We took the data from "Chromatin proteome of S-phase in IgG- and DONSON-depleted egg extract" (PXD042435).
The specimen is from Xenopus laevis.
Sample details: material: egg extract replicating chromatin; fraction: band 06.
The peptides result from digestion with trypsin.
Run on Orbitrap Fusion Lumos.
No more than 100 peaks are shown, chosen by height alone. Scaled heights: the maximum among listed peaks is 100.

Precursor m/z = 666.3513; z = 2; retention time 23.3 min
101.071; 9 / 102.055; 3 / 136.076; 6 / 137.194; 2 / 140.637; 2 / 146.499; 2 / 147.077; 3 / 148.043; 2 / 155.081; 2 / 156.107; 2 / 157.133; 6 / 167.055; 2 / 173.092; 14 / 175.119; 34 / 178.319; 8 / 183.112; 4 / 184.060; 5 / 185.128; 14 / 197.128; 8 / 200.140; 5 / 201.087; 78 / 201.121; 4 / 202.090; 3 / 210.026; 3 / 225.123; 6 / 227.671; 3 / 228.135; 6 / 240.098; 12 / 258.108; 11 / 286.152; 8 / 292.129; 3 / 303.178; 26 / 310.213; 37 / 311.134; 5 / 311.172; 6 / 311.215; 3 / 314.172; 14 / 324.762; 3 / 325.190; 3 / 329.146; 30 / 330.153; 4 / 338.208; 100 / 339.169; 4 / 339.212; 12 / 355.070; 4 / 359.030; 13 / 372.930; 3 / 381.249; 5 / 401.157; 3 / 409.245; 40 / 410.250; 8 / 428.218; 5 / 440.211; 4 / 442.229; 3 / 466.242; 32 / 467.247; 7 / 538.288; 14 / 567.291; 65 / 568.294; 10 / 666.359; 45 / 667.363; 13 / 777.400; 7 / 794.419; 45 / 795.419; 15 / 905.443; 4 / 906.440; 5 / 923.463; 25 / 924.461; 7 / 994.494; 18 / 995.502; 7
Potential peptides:
- (pyro)-QLIAEQVTYQR, 99%
PTMs: cyclisation to pyroglutamate on the N-terminus | Formula: C59H94N16O19 | Precursor error: -0.1 ppm | Bond coverage: 8 of 10 | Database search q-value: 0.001 | Neutral mass: 1330.688 Da | Stretches of unproven order: Q1-L2, Q6-V7
Peak annotations: 338.208 b3 | 201.087 int(AE) | 567.291 y4 | 794.419 y6 | 409.245 b4 | 310.213 a3 | 175.119 y1 | 466.242 y3 | 329.146 int(AEQ) | 303.178 y2 | 923.463 y7 | 994.494 y8 | 795.419 y6 iso1 | 538.288 b5 | 185.128 int(IA) | 314.172 int(IAE) | 173.092 int(AE-CO) | 339.212 b3 iso1 | 240.098 int(EQ-H2O) | 258.108 int(EQ) | 568.294 y4 iso1 | 101.071 imm. Q | 286.152 y2-NH3 | 410.250 b4 iso1 | 197.128 a2 | 995.502 y8 iso1 | 924.461 y7 iso1 | 467.247 y3 iso1 | 157.133 int(IA-CO) | 228.135 int(QV) | 225.123 b2 | 136.076 imm. Y | 906.440 y7-NH3 | 311.134 int(AEQ-H2O) | 381.249 a4 | 200.140 int(QV-CO) | 905.443 y7-H2O | 442.229 int(IAEQ) | 311.215 a3 iso1 | 292.129 int(YQ) | 202.090 int(AE) iso1 | 102.055 imm. E